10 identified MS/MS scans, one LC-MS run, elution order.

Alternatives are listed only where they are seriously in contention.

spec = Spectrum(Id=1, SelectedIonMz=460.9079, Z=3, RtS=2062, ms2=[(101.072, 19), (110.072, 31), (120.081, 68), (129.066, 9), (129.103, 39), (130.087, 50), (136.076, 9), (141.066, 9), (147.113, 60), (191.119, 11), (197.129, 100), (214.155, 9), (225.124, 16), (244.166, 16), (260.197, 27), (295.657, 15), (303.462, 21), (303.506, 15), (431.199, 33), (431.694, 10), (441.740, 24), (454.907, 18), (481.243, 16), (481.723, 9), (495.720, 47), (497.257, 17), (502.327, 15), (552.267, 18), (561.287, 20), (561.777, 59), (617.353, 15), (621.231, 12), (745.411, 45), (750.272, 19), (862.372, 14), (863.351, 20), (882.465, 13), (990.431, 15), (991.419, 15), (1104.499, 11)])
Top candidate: QLQEHGADELLK - secure, 99%
Mods: none | Error: -1.9 ppm | Intensity explained: 67% | Order taken from the database: Q1-E4, G6-A7, E9-L10
Peak identities: 147.113 is y1 +K | 260.197 is y2 +L | 502.327 is y4 +EL | 617.353 is y5 +D | 745.411 is y7 +GA | 882.465 is y8 +H | 441.740 is y8²⁺ | 129.103 is y1-H2O | 130.087 is y1-NH3 | 497.257 is y9-H2O²⁺ | 561.287 is y10-H2O²⁺ | 561.777 is y10-NH3²⁺ | 225.124 is b2-NH3 | 481.243 is b4-H2O | 862.372 is b8-NH3 | 431.199 is b8-H2O²⁺ | 431.694 is b8-NH3²⁺ | 990.431 is b9-H2O | 991.419 is b9-NH3 | 495.720 is b9-H2O²⁺ | 1104.499 is b10-NH3 | 552.267 is b10-H2O²⁺ | 101.072 is a1 | 214.155 is a2 | 454.907 is precursor-H2O³⁺ | 129.066 is int GA | 110.072 is imm(H)

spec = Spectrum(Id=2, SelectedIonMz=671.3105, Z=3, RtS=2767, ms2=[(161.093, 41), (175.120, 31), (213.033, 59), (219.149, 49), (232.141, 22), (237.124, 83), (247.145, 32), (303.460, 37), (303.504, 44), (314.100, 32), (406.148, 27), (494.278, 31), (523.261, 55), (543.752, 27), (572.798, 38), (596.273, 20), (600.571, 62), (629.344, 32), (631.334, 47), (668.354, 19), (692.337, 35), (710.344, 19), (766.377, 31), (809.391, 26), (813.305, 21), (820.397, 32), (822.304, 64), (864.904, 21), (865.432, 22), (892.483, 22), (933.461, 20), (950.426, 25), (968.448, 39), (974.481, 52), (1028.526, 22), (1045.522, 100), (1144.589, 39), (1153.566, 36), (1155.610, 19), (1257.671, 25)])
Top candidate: DSEEFM(ox)LVAGNTAHGVYR - probable, 90%
Mods: oxidation on M6 | Error: -0.4 ppm | Intensity explained: 33% | Order taken from the database: D1-M6, G10-A13, G15-Y17
Peak identities: 175.120 is y1 +R | 494.278 is y4 +GVY | 631.334 is y5 +H | 974.481 is y9 | 1045.522 is y10 +A | 523.261 is y10²⁺ | 1144.589 is y11 +V | 572.798 is y11²⁺ | 1257.671 is y12 +L | 629.344 is y12²⁺ | 314.100 is b3-H2O

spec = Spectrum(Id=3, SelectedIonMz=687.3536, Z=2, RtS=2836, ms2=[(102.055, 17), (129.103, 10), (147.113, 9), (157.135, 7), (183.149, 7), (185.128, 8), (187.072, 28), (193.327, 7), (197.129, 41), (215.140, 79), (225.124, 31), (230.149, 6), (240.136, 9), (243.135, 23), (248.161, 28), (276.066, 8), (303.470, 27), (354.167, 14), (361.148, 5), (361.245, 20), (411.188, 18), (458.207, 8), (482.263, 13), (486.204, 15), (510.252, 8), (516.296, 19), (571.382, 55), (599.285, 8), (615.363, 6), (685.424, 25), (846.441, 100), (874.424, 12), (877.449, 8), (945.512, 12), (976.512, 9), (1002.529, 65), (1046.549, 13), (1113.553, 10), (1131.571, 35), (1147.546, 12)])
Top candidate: ELEGVC[+58.0055]NPIITK - probable, 90%
Peak identities: 147.113 is y1 +K | 248.161 is y2 +T | 361.245 is y3 +I | 571.382 is y5 +PI | 685.424 is y6 +N | 846.441 is y7 +C[+58.0055] | 945.512 is y8 +V | 1002.529 is y9 +G | 1131.571 is y10 +E | 243.135 is b2 +EL | 129.103 is y1-H2O | 230.149 is y2-H2O | 1113.553 is y10-H2O | 225.124 is b2-H2O | 354.167 is b3-H2O | 411.188 is b4-H2O | 510.252 is b5-H2O | 102.055 is a1 | 215.140 is a2 | 187.072 is int EG | 276.066 is int C[+58.0055]N | 486.204 is int C[+58.0055]NPI

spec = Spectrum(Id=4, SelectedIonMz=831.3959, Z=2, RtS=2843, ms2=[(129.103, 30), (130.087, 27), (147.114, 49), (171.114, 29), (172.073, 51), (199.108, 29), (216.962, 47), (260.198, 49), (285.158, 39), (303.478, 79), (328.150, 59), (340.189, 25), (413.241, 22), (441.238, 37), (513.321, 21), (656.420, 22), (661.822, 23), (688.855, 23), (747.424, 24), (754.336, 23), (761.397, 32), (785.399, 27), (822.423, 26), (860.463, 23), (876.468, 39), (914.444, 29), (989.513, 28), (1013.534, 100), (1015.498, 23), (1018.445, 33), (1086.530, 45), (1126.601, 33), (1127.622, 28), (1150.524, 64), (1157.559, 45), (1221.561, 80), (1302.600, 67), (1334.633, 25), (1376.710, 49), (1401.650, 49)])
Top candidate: TPELAC[+58.0055]EVTM[+15.9949]QPLR - probable, 90%
Peak identities: 513.321 is y4 | 761.397 is y6 +TM[+15.9949] | 860.463 is y7 +V | 989.513 is y8 +E | 1150.524 is y9 +C[+58.0055] | 1221.561 is y10 +A | 1334.633 is y11 +L | 199.108 is b2 +TP | 328.150 is b3 +E | 441.238 is b4 +L | 1086.530 is y9-CH4SO | 1157.559 is y10-CH4SO | 171.114 is a2 | 413.241 is a4 | 340.189 is int PEL

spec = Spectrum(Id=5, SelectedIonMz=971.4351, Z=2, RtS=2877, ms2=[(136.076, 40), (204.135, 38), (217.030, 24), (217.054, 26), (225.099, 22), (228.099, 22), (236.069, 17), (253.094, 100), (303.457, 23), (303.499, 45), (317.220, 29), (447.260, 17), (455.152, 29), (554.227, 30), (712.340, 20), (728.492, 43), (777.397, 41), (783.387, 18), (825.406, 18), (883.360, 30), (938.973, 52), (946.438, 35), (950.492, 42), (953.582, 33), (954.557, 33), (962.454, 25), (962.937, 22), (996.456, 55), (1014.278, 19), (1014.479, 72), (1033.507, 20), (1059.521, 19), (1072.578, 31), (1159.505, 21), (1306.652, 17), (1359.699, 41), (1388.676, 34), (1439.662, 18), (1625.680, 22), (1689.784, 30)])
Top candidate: DHSDVSNQLYAC[+58.0055]YAIGK - probable, 90%
Peak identities: 204.135 is y2 +GK | 317.220 is y3 +I | 712.340 is y6 +C[+58.0055]YA | 783.387 is y7 +A | 946.438 is y8 +Y | 1059.521 is y9 +L | 1388.676 is y12 +SNQ | 1689.784 is y15 +SDV | 253.094 is b2 +DH | 455.152 is b4 +SD | 554.227 is b5 +V | 883.360 is b8 +SNQ | 996.456 is b9 +L | 1159.505 is b10 +Y | 1625.680 is b14 | 225.099 is a2 | 962.937 is precursor-NH3²⁺ | 136.076 is imm(Y)

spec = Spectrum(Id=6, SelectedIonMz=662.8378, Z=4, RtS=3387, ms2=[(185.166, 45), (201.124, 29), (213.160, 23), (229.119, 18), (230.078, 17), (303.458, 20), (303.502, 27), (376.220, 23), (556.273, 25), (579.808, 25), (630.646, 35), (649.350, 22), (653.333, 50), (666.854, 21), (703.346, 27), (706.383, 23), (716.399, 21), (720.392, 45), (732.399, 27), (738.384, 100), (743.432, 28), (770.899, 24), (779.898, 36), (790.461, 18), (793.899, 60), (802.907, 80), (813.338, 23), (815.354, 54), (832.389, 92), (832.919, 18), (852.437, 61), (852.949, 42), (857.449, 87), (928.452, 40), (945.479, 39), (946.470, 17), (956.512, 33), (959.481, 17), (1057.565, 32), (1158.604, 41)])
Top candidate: VINDNFEIVEGLM(ox)TTVHATTATQK - secure, 99%
Mods: oxidation on M13 | Error: +2.2 ppm | Intensity explained: 76% | Order taken from the database: V1-I2, N3-N5, G11-L12, T19-A21, T22-K24
Peak identities: 376.220 is y3 +TQK | 649.350 is y6 +TTA | 720.392 is y7 +A | 857.449 is y8 +H | 956.512 is y9 +V | 1057.565 is y10 +T | 1158.604 is y11 +T | 579.808 is y11²⁺ | 653.333 is y12²⁺ +M(ox) | 738.384 is y14²⁺ +GL | 802.907 is y15²⁺ +E | 852.437 is y16²⁺ +V | 213.160 is b2 +VI | 556.273 is b5 +NDN | 703.346 is b6 +F | 832.389 is b7 +E | 945.479 is b8 +I | 706.383 is y14-CH4SO²⁺ | 770.899 is y15-CH4SO²⁺ | 793.899 is y15-H2O²⁺ | 815.354 is b7-NH3 | 928.452 is b8-NH3 | 185.166 is a2 | 201.124 is int TV | 229.119 is int VE | 230.078 is int ND

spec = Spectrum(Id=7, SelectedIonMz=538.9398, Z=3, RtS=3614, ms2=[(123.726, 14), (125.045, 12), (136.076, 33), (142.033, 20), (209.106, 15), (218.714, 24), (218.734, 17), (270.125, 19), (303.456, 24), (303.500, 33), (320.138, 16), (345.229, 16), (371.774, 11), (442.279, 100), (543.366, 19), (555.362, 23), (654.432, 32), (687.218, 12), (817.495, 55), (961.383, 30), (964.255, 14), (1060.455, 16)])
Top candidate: (pyro)-QWYEAHYVLPLGR - probable, 90%
Mods: cyclisation to pyroglutamate on the N-terminus | Error: -0.9 ppm | Intensity explained: 61% | Order taken from the database: Q1-H6, L11-R13
Peak identities: 345.229 is y3 +LGR | 442.279 is y4 +P | 555.362 is y5 +L | 654.432 is y6 +V | 817.495 is y7 +Y | 961.383 is b7 | 1060.455 is b8 +V | 270.125 is a2 | 209.106 is int AH | 136.076 is imm(Y)

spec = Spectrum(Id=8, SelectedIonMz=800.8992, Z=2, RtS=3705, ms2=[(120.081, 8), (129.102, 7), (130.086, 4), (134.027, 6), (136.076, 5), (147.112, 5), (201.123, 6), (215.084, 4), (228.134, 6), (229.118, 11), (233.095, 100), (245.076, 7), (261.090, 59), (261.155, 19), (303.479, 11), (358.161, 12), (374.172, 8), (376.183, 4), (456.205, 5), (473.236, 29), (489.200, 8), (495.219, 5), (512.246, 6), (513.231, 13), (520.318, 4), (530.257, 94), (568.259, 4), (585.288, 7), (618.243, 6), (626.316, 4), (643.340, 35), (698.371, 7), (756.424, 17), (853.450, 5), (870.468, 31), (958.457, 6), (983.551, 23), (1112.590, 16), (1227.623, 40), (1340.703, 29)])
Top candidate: C[+58.0055]VLDELNLLGPDNK - probable, 90%
Peak identities: 147.112 is y1 +K | 261.155 is y2 +N | 376.183 is y3 +D | 473.236 is y4 +P | 530.257 is y5 +G | 643.340 is y6 +L | 756.424 is y7 +L | 870.468 is y8 +N | 983.551 is y9 +L | 1112.590 is y10 +E | 1227.623 is y11 +D | 1340.703 is y12 +L | 261.090 is b2 +C[+58.0055]V | 374.172 is b3 +L | 489.200 is b4 +D | 618.243 is b5 +E | 958.457 is b8 +LNL | 129.102 is y1-H2O | 130.086 is y1-NH3 | 456.205 is y4-NH3 | 512.246 is y5-H2O | 513.231 is y5-NH3 | 626.316 is y6-NH3 | 134.027 is a1 | 233.095 is a2 | 201.123 is int LD-CO | 228.134 is int LN | 229.118 is int LD | 245.076 is int DE | 358.161 is int LDE

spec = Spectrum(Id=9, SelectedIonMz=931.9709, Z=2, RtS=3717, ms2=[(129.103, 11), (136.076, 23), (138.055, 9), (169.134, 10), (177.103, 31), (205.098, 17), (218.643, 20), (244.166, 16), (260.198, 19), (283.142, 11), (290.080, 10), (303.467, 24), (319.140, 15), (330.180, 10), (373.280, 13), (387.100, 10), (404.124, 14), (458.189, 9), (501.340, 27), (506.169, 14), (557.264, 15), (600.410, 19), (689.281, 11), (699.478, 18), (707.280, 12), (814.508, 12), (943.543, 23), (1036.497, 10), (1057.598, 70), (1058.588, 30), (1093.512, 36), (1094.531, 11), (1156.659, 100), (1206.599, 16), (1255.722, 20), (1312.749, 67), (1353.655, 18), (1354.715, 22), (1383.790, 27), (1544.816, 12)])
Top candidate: GFNC[+58.0055]AGVVNEDVVQLLK - probable, 90%
Peak identities: 260.198 is y2 +LK | 373.280 is y3 +L | 501.340 is y4 +Q | 600.410 is y5 +V | 699.478 is y6 +V | 814.508 is y7 +D | 943.543 is y8 +E | 1057.598 is y9 +N | 1156.659 is y10 +V | 1255.722 is y11 +V | 1312.749 is y12 +G | 1383.790 is y13 +A | 1544.816 is y14 +C[+58.0055] | 205.098 is b2 +GF | 319.140 is b3 +N | 707.280 is b7 | 129.103 is y1-H2O | 689.281 is b7-H2O | 177.103 is a2 | 290.080 is int C[+58.0055]AG | 404.124 is int NC[+58.0055]AG | 458.189 is int VNED

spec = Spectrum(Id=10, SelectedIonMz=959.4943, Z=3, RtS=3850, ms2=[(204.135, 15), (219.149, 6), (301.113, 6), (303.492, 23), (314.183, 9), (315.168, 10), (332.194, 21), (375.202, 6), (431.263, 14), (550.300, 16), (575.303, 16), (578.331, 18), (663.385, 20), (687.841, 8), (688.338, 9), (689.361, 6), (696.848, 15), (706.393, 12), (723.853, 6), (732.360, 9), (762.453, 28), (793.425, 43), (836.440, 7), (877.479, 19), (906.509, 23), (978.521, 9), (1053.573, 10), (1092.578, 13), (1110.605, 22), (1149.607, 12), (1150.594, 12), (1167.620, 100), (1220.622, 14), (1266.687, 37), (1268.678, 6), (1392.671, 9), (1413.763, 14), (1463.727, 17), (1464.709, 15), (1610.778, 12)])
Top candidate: LAVHEIVDTNGAGDAFVGGFLSQFVQGK - secure, 99%
Mods: none | Error: +3.7 ppm | Intensity explained: 91% | Order taken from the database: L1-E5, G13-D14, G27-K28
Peak identities: 204.135 is y2 +GK | 332.194 is y3 +Q | 431.263 is y4 +V | 578.331 is y5 +F | 706.393 is y6 +Q | 793.425 is y7 +S | 906.509 is y8 +L | 1053.573 is y9 +F | 1110.605 is y10 +G | 1167.620 is y11 +G | 1266.687 is y12 +V | 1413.763 is y13 +F | 550.300 is b5 | 663.385 is b6 +I | 762.453 is b7 +V | 877.479 is b8 +D | 978.521 is b9 +T | 1092.578 is b10 +N | 1149.607 is b11 +G | 575.303 is b11²⁺ | 1220.622 is b12 +A | 1392.671 is b14 +GD | 696.848 is b14²⁺ | 1463.727 is b15 +A | 732.360 is b15²⁺ | 1610.778 is b16 +F | 314.183 is y3-H2O | 315.168 is y3-NH3 | 689.361 is y6-NH3 | 1150.594 is y11-NH3 | 687.841 is b14-H2O²⁺ | 688.338 is b14-NH3²⁺ | 723.853 is b15-NH3²⁺ | 301.113 is int GAGD | 375.202 is int QFV

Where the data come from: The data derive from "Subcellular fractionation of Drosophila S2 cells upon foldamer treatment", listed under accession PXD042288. The sample analysed here came from Drosophila melanogaster. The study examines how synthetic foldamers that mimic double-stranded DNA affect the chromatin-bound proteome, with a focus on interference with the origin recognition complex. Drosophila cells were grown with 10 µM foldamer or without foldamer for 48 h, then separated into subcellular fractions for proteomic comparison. Sample details: material: cultured cells; medium: Schneider's Drosophila medium; time: 48 h. The proteins had been digested by trypsin. Acquired on Q Exactive HF with HCD.